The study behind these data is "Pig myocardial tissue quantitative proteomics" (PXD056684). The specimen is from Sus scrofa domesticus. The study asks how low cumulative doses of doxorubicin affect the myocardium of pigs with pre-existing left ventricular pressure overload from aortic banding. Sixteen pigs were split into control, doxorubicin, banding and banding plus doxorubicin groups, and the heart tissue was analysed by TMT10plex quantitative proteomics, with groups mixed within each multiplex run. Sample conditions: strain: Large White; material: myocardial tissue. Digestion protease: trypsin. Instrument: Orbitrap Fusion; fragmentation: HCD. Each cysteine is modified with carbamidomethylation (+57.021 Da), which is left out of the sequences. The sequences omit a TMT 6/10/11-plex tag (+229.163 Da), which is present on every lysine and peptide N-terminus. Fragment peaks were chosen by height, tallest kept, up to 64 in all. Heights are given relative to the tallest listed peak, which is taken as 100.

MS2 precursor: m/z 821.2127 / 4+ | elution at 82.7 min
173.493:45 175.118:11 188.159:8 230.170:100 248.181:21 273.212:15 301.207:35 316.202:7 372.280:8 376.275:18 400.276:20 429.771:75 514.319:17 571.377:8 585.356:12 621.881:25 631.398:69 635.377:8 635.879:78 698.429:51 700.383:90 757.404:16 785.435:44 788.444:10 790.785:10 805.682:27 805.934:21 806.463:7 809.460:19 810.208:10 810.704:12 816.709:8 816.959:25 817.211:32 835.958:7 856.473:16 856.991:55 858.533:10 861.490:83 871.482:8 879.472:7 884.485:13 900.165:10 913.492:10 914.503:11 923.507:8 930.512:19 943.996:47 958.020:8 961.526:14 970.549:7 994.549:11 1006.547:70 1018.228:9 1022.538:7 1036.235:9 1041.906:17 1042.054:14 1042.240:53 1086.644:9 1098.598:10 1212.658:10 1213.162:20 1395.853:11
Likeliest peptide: AVNAN(+0.98)GVGKPSDTSEPVLVEARPGTK
Certainty: firm
Error: -0.6 ppm
Cleavages seen: 20 of 25
Observed mass: 3280.822 Da
Assigned peaks: tag ion = 230.170 | b5 = 700.383 | y21+++ = 861.490 | b9++ = 635.879 | y6++ = 429.771 | y17++ = 1006.547 | y4 = 631.398 | y14++ = 856.991 | y11++ = 698.429 | b15++ = 943.996 | b12++ = 785.435 | b1 = 301.207 | precursor-NH3++++ iso1 = 817.211 | precursor-NH3++++ = 816.959 | b2 = 400.276 | b20++ iso1 = 1213.162 | y19+++ = 809.460 | y1 = 376.275 | b3 = 514.319 | b7 = 856.473 | b6 = 757.404 | a1 = 273.212 | y24+++ = 961.526 | b17++ = 1042.054 | b22+++ = 884.485 | b4 = 585.356 | y25+++ = 994.549 | y11 = 1395.853 | y15++ = 914.503 | b8 = 913.492 | b18++ = 1098.598 | b20++ = 1212.658 | y6 = 858.533 | y8 = 1086.644 | precursor-H2O++++ = 816.709 | y16++ = 958.020 | int GVGK = 571.377 | y23+++ = 923.507 | a2 = 372.280 | b14++ = 879.472 | y7-NH3 = 970.549 | b13++ = 835.958 | y4++ = 316.202 | y13++ = 806.463